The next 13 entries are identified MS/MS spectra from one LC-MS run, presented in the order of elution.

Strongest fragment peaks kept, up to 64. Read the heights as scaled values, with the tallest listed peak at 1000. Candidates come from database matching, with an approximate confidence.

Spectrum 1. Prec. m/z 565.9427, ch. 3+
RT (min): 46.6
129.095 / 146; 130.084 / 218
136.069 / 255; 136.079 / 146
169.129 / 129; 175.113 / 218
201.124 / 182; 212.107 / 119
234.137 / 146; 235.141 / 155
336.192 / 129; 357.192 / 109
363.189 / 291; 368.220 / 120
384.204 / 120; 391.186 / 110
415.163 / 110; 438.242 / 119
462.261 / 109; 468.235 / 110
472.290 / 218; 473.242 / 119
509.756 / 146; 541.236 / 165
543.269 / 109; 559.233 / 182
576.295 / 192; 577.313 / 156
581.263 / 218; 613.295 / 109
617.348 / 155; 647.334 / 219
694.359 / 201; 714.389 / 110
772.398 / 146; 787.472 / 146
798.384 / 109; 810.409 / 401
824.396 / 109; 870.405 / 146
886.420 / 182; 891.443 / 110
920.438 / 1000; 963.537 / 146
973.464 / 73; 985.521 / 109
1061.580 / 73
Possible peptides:
1. DLKEGDEVYANVSEK (probable, 90%)
Modified residues: none
Share of listed intensity explained: 27%
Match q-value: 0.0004
Neutral mass: 1694.806 Da
Peak labels:
mz,ion
130.084,y1-NH3
136.079,immonium Y
201.124,a2
363.189,y3
462.261,y4
543.269,b5
576.295,y5
647.334,y6
810.409,y7
886.420,b8
891.443,y8-H2O

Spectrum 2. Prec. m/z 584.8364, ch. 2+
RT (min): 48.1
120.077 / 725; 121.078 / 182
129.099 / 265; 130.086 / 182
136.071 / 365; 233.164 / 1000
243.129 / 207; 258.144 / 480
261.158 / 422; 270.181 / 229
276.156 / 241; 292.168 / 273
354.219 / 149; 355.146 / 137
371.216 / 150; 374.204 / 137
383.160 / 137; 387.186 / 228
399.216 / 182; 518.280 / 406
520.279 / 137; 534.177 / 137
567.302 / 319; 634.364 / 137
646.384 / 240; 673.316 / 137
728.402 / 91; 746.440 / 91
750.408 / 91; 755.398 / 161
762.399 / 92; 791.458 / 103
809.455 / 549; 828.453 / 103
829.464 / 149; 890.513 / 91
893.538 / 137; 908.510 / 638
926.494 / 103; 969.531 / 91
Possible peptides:
1. FIVYKIEEK (confident, 99%)
Modified residues: none
Share of listed intensity explained: 50%
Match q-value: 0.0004
Neutral mass: 1167.658 Da
Peak labels:
mz,ion
130.086,y1-NH3
233.164,a2
258.144,y2-H2O
261.158,b2
276.156,y2
292.168,YK internal
387.186,y3-H2O
518.280,y4
634.364,b5-NH3
646.384,y5
809.455,y6
890.513,y7-H2O
908.510,y7

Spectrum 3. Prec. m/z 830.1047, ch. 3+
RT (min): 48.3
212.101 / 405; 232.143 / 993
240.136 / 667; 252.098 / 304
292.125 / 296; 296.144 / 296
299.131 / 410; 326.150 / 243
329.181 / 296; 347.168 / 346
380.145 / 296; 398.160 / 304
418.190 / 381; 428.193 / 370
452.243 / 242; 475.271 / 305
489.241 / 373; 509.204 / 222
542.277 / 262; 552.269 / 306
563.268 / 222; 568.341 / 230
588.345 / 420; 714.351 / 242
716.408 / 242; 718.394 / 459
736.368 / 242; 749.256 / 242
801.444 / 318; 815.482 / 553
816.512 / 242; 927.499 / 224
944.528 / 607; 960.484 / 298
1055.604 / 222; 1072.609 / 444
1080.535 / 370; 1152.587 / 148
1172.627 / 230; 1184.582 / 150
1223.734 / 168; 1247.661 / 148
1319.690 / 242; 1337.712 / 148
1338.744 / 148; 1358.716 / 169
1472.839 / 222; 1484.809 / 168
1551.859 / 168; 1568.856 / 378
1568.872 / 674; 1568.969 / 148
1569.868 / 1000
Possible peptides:
1. GTVASGFTAQPNGEVKEVQLKDGR (probable, 90%)
Modified residues: none
Share of listed intensity explained: 35%
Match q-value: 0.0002
Neutral mass: 2487.292 Da
Peak labels:
mz,ion
232.143,y2
240.136,b3-H2O
329.181,b4
347.168,y3
475.271,y4
588.345,y5
716.408,y6
815.482,y7
927.499,y8-NH3
944.528,y8
1055.604,y9-NH3
1072.609,y9
1080.535,y20++
1568.856,y14

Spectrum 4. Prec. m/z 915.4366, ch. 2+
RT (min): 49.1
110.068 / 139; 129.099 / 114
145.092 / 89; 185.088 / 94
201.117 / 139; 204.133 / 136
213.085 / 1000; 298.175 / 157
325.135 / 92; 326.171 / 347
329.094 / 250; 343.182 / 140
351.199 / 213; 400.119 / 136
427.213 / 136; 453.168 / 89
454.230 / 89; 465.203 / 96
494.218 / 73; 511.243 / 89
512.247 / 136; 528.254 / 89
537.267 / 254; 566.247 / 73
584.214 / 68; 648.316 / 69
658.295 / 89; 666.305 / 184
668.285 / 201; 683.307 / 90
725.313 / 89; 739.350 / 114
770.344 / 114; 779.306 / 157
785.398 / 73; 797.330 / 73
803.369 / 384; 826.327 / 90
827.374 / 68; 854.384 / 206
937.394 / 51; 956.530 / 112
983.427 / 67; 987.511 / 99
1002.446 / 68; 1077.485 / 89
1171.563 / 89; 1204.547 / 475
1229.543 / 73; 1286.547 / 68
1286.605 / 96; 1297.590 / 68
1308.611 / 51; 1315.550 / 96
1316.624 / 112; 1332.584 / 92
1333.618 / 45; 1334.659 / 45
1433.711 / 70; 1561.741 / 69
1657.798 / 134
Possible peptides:
1. ATPDIQGC(cam)ALHEGEFGK (probable, 90%)
Modified residues: carbamidomethylation on C8
Share of listed intensity explained: 34%
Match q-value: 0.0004
Neutral mass: 1828.859 Da
Peak labels:
mz,ion
110.068,immonium H
204.133,y2
326.171,PDI internal
351.199,y3
427.213,TPDI internal
453.168,HEGE internal
454.230,PDIQ internal
537.267,y5
658.295,y12-NH3++
666.305,y6
803.369,y7
826.327,b8-NH3
1204.547,y11
1315.550,y12-NH3
1332.584,y12

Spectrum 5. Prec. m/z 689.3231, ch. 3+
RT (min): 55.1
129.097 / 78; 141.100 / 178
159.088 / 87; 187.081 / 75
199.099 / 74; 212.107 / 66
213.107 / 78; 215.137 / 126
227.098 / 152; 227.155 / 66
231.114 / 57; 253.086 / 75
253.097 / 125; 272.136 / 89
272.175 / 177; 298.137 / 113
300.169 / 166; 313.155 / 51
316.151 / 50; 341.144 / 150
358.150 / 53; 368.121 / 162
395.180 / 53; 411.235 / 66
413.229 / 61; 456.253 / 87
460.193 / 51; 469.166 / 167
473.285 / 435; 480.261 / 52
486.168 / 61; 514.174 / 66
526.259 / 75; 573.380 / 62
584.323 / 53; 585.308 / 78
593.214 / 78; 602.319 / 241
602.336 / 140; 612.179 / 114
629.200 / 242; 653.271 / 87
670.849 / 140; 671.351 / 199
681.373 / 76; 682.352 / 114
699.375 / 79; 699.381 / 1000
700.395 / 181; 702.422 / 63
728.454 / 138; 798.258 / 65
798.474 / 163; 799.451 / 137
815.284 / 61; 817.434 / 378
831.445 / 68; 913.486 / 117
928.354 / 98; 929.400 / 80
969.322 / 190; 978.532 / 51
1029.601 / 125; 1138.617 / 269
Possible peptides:
1. LWC(cam)TDHDPQDVPEALNR (probable, 90%)
Modified residues: carbamidomethylation on C3
Share of listed intensity explained: 41%
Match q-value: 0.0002
Neutral mass: 2064.947 Da
Peak labels:
mz,ion
272.136,y2-NH3
272.175,a2
298.137,PEA internal
300.169,b2
341.144,DPQ internal
368.121,DHD internal
456.253,y4-NH3
460.193,b3
469.166,TDHD internal
473.285,y4
584.323,y5-H2O
585.308,y5-NH3
602.319,y5
681.373,y6-H2O
682.352,y6-NH3
699.381,y6
913.486,y8
928.354,b7

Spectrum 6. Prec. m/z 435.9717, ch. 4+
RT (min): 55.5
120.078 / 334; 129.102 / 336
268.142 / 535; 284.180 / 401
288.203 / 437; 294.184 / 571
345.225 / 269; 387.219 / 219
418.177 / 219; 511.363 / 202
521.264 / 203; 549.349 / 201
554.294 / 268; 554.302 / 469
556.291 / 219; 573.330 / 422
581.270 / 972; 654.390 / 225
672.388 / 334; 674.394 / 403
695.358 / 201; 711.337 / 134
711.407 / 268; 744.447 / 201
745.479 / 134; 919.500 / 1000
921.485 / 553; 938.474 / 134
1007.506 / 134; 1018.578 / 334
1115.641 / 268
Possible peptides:
1. (pyro)-QRPSEIKDYSPYFK (probable, 90%)
Modified residues: cyclisation to pyroglutamate on the N-terminus
Share of listed intensity explained: 28%
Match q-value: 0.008
Neutral mass: 1739.858 Da
Peak labels:
mz,ion
120.078,immonium F
129.102,y1-H2O
268.142,b2
294.184,y2
554.294,y4
581.270,b5

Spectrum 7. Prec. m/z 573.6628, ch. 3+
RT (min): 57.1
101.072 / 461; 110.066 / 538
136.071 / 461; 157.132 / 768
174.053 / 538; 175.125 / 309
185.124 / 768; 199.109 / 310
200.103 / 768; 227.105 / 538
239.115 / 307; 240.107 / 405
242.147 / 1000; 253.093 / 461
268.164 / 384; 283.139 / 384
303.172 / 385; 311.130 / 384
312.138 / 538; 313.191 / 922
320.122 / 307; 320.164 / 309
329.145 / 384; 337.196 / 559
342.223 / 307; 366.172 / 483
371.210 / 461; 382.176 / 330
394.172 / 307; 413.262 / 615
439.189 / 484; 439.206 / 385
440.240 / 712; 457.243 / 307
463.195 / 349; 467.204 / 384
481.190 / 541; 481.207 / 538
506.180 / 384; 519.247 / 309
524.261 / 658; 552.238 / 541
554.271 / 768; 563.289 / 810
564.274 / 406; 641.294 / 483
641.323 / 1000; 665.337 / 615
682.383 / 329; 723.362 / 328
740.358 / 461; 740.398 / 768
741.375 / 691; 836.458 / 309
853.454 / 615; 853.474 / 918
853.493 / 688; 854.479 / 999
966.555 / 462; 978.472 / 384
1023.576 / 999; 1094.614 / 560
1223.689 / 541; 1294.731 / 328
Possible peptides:
1. IAIQAGAAGIIVSNHGAR (probable, 90%)
Modified residues: none
Share of listed intensity explained: 24%
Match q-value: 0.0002
Neutral mass: 1717.967 Da
Peak labels:
mz,ion
101.072,immonium Q
157.132,a2
303.172,y3
440.240,y4
554.271,y5
641.323,y6
723.362,y7-NH3
740.398,y7
836.458,y8-NH3
853.454,y8
966.555,y9
1023.576,y10
1094.614,y11

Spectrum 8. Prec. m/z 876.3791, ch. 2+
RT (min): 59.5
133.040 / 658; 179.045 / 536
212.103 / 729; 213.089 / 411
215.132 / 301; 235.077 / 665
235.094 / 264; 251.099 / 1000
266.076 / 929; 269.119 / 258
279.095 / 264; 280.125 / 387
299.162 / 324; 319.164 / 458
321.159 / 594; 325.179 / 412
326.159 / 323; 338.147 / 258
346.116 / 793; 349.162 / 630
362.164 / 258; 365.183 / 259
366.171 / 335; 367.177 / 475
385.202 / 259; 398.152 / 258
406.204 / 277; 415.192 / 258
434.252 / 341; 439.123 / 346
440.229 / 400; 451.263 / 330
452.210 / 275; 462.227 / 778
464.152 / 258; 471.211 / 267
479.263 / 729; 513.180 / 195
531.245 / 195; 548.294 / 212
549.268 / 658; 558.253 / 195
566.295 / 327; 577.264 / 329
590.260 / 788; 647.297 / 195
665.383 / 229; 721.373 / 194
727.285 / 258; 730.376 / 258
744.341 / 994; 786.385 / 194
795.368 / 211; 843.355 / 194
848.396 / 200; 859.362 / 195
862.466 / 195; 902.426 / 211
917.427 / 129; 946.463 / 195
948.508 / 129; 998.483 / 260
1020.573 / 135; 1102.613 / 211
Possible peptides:
1. DYC(cam)GQLGVDPGPNLSC(cam) (probable, 90%)
Modified residues: carbamidomethylation on C3 and carbamidomethylation on C16
Share of listed intensity explained: 30%
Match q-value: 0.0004
Neutral mass: 1750.744 Da
Peak labels:
mz,ion
133.040,immonium C(cam)
179.045,y1
251.099,a2
266.076,y2
279.095,b2
346.116,C(cam)GQ internal
366.171,PGPN internal
385.202,LGVD internal
439.123,b3
590.260,y5
744.341,y7
859.362,y8

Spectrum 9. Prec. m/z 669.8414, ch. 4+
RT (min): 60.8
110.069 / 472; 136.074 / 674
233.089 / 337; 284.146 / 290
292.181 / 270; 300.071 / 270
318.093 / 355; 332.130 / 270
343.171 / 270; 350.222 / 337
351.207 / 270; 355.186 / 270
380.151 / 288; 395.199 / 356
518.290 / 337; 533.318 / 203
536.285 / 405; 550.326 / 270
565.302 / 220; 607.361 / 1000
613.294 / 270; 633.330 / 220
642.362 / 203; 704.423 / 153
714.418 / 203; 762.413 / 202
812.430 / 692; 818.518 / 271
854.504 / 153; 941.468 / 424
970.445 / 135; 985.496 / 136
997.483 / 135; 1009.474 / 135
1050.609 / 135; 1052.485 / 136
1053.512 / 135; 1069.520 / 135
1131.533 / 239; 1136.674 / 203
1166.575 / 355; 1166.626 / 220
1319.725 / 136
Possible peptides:
1. VIHTVGPIYDSDVNPQESLTNSYK (probable, 90%)
Modified residues: none
Share of listed intensity explained: 41%
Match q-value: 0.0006
Neutral mass: 2675.336 Da
Peak labels:
mz,ion
110.069,immonium H
136.074,immonium Y
318.093,DSD internal
350.222,b3
550.326,b5
607.361,b6
704.423,b7
812.430,y7
941.468,y8
1052.485,y9-NH3
1069.520,y9
1166.575,y10

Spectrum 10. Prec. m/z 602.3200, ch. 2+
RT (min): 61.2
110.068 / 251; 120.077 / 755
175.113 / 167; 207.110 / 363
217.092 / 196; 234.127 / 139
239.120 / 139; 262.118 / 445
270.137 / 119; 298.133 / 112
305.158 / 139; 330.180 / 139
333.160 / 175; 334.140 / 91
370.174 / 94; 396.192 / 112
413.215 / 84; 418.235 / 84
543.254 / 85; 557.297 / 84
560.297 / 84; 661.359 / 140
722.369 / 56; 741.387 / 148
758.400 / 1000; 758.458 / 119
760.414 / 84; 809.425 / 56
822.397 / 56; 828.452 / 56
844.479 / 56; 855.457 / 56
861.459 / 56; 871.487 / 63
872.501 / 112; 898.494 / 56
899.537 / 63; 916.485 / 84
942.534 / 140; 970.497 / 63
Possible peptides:
1. GGFALPTFTHR (probable, 90%)
Modified residues: none
Share of listed intensity explained: 43%
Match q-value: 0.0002
Neutral mass: 1202.625 Da
Peak labels:
mz,ion
110.068,immonium H
234.127,a3
262.118,b3
333.160,b4
396.192,y3-NH3
560.297,y4
661.359,y5
741.387,y6-NH3
758.400,y6
871.487,y7
942.534,y8

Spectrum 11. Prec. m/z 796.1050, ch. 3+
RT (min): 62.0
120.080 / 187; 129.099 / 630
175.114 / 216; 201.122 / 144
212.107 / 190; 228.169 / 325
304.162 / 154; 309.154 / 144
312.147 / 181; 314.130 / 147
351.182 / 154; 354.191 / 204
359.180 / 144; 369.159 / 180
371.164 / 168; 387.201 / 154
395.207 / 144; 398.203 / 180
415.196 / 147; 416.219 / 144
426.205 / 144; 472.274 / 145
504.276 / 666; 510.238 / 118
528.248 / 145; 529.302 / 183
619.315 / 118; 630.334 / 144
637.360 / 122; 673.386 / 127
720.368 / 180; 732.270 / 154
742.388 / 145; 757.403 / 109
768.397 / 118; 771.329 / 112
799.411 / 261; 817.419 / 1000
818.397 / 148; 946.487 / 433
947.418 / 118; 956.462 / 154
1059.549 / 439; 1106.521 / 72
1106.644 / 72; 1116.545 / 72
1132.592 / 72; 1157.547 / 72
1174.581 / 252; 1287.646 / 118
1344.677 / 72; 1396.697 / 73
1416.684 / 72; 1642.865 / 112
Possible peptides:
1. VKTLTGKEIEIDIEPTDTIDR (probable, 90%)
Modified residues: none
Share of listed intensity explained: 35%
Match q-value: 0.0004
Neutral mass: 2385.293 Da
Peak labels:
mz,ion
228.169,b2
416.219,TGKE internal
504.276,y4
619.315,y5
720.368,y6
799.411,y7-H2O
817.419,y7
1059.549,y9
1157.547,y10-NH3
1174.581,y10
1287.646,y11
1416.684,y12

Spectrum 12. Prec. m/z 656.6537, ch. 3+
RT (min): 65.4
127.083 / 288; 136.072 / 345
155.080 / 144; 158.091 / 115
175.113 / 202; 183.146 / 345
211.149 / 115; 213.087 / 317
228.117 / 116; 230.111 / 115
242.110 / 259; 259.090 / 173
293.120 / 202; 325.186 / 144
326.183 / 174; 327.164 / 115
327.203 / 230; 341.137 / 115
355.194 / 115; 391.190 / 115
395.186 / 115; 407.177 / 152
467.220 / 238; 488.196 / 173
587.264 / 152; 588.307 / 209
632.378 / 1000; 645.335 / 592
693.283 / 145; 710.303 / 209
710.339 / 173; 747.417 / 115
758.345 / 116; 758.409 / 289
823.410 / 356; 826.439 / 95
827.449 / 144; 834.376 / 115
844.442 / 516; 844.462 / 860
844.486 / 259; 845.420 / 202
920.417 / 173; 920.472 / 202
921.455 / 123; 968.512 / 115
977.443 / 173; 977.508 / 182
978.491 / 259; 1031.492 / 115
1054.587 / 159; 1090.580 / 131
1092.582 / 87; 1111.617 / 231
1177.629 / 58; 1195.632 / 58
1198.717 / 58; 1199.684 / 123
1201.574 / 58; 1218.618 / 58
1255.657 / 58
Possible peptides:
1. TGAEEVYQLGPLNEYER (probable, 90%)
Modified residues: none
Share of listed intensity explained: 13%
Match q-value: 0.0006
Neutral mass: 1966.939 Da
Peak labels:
mz,ion
136.072,immonium Y
158.091,y1-NH3
230.111,b3
467.220,y3
488.196,b5
587.264,b6
693.283,y5-NH3
710.303,y5
1201.574,y10-NH3
1218.618,y10

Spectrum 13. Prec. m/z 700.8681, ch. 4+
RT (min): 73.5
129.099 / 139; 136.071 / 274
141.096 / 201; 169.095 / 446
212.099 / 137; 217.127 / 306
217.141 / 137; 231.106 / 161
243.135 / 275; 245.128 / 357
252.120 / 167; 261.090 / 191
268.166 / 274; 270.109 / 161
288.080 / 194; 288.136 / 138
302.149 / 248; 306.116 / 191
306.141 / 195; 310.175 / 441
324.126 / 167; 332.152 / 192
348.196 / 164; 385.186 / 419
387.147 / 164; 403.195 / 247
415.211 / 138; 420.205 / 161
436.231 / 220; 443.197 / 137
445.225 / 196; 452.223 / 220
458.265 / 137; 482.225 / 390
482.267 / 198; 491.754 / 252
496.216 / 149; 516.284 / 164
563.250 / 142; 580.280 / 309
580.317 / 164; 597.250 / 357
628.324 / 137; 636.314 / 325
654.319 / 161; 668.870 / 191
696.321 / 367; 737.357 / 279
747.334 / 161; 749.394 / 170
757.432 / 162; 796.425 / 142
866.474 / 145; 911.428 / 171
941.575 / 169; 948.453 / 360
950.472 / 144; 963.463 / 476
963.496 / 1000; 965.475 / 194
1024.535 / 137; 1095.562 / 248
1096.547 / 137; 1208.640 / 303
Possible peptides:
1. GEHKQPAYLALQPFGTVPAVVDGDYK (probable, 90%)
Modified residues: none
Share of listed intensity explained: 35%
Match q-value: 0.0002
Neutral mass: 2799.443 Da
Peak labels:
mz,ion
268.166,VPA internal
288.080,DGD internal
302.149,PFG internal
306.116,b3-H2O
310.175,y2
324.126,b3
387.147,VDGD internal
403.195,PFGT internal
452.223,b4
482.225,y4
516.284,PAYLA internal
563.250,b5-NH3
580.280,b5
597.250,y5
696.321,y6
911.428,b8
963.463,y9
1024.535,b9
1095.562,b10
1208.640,b11

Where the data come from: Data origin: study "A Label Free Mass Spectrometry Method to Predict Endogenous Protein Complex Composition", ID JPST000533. The sample was obtained from Arabidopsis thaliana. Leaf soluble proteins enriched by differential centrifugation, RuBisCO depleted, native SEC or mixed-bed IEX fractionation; fractions acetone precipitated, urea denatured, trypsin digested; label-free LC-MS/MS on TripleTOF 5600 (profiling) or Q Exactive (mutant SEC, CoIP). Digestion of the proteins employed trypsin.